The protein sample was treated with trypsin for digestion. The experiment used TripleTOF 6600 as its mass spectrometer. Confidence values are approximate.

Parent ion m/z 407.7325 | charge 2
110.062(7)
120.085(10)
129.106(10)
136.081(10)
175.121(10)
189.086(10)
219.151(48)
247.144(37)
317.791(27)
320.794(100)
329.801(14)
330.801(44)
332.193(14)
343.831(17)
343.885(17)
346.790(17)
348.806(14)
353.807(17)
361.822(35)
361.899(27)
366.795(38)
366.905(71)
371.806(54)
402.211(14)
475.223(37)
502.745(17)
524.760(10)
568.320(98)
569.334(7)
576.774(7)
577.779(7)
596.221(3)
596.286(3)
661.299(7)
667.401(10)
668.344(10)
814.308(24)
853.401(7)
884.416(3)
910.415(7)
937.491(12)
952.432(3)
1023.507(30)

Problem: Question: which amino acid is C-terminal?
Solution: K, lysine.

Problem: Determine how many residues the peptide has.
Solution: It has 7 residues.

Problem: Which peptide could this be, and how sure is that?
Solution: FVVHNAK - high, 95%

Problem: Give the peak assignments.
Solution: y3 at 332.193 | y5 at 568.320 | b2 at 247.144 | b6 at 668.344 | a2 at 219.151

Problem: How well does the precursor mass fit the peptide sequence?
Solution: Theory gives m/z 407.7321; the error is then +0.9 ppm.

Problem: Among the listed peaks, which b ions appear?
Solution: b2 and b6.